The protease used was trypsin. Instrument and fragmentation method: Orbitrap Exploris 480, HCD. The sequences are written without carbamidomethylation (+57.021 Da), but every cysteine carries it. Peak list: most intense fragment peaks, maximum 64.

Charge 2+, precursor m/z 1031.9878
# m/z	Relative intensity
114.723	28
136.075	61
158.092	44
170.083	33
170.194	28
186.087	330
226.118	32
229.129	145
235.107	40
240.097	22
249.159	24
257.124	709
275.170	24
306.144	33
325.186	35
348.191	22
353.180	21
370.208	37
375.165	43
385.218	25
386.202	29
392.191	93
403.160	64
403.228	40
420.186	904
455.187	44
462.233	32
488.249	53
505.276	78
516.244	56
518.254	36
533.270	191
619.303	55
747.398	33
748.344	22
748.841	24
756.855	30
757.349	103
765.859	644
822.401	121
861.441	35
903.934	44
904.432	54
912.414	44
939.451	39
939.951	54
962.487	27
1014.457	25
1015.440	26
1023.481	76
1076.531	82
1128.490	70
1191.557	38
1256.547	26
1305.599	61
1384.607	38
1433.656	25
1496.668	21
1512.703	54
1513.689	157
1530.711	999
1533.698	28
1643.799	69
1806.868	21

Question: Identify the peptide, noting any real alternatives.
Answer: NAAYIPQNDNTNKTDQQK (secure)

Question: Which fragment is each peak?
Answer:
| m/z | ion |
|---|---|
| 136.075 | imm(Y) |
| 158.092 | a2 |
| 186.087 | b2 |
| 226.118 | internal PQ |
| 229.129 | a3 |
| 235.107 | internal AY |
| 240.097 | b3-NH3 |
| 257.124 | b3 |
| 275.170 | y2 |
| 306.144 | internal AAY |
| 348.191 | internal AYI |
| 385.218 | y3-H2O |
| 386.202 | y3-NH3 |
| 392.191 | a4 |
| 403.160 | b4-NH3 |
| 403.228 | y3 |
| 420.186 | b4 |
| 455.187 | internal PQND |
| 505.276 | a5 |
| 516.244 | b5-NH3 |
| 518.254 | y4 |
| 533.270 | b5 |
| 619.303 | y5 |
| 747.398 | y6 |
| 756.855 | y13-H2O^2 |
| 757.349 | y13-NH3^2 |
| 765.859 | y13^2 |
| 822.401 | y14^2 |
| 861.441 | y7 |
| 903.934 | y15^2 |
| 904.432 | y15^2 isotope |
| 939.451 | y16^2 |
| 939.951 | y16^2 isotope |
| 962.487 | y8 |
| 1023.481 | precursor-NH3^2 |
| 1076.531 | y9 |
| 1191.557 | y10 |
| 1305.599 | y11 |
| 1433.656 | y12 |
| 1512.703 | y13-H2O |
| 1513.689 | y13-NH3 |
| 1530.711 | y13 |
| 1643.799 | y14 |
| 1806.868 | y15 |